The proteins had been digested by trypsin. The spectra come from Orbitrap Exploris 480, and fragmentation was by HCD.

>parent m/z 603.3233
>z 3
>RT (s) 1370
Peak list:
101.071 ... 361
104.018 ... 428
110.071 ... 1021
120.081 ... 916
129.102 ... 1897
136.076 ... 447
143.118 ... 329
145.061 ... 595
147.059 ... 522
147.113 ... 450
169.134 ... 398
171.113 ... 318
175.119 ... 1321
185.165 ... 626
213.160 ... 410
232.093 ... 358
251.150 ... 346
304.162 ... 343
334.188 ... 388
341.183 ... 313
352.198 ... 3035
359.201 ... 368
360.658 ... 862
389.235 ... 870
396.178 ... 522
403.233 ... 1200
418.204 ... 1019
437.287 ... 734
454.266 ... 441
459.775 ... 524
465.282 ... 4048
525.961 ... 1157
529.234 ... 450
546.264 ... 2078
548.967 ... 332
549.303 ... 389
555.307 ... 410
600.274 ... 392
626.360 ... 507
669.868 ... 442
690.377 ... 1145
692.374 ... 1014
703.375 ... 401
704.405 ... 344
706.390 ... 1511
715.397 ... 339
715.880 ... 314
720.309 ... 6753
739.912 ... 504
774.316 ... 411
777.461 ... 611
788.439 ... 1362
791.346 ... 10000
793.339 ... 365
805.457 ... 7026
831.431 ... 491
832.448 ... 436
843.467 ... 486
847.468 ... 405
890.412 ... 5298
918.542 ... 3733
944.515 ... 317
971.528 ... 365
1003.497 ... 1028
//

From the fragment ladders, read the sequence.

For precursor m/z 603.3233 and charge 3+: neutral mass 1806.948 Da.

y ions: C-terminus first, starting mass water plus a proton (19.018):
y1 175.119: +156.101 = R
y2 304.162: +129.043 = E
y3 418.204: +114.042 = N
y4 546.264: +128.060 = Q
y? 720.309: +174.045 = possibly A + C, or S + S
y? 791.346: +71.037 = A
y? 890.412: +99.066 = V
y? 1003.497: +113.085 = L/I
Gap from the last y ion to MH+: 804.46 = an open gap

The b ions, taken from the N-terminus, build up from a proton (1.007):
b? 352.198: +351.191 = an open gap
b? 465.282: +113.084 = L/I
b? 706.390: +241.108 = an open gap
b? 805.457: +99.067 = V
b? 918.542: +113.085 = L/I

These singly charged ions give only part of the sequence: <351.191>L<241.108>VLVA<174.045>QNER. Any L could be I.

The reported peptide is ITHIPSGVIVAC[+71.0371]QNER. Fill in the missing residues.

The gap of 351.191 is ITH, calculated 351.191.
The gap of 241.108 is PSG, calculated 241.106.
The gap of 174.045 is C[+71.0371], calculated 174.046.
The peptide's calculated mass is 1806.941 Da.

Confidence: very likely, 90%
What each peak is: y6 (791.346), b8 (805.457), y5 (720.309), y7 (890.412), b4 (465.282), b9 (918.542), b3 (352.198), y4 (546.264), b7 (706.390), y1 (175.119), b8++ (403.233), y8 (1003.497), imm. H (110.071), y3 (418.204), y5++ (360.658), a4 (437.287), internal VI-CO (185.165), a8 (777.461), internal SG (145.061), b9++ (459.775), y6++ (396.178), y4-NH3 (529.234), internal PSGVI (454.266), y6-NH3 (774.316), internal VI (213.160), b3-H2O (334.188), imm. Q (101.071), internal HI (251.150), y2 (304.162), internal VA-CO (143.118), internal VA (171.113), internal PSGV (341.183)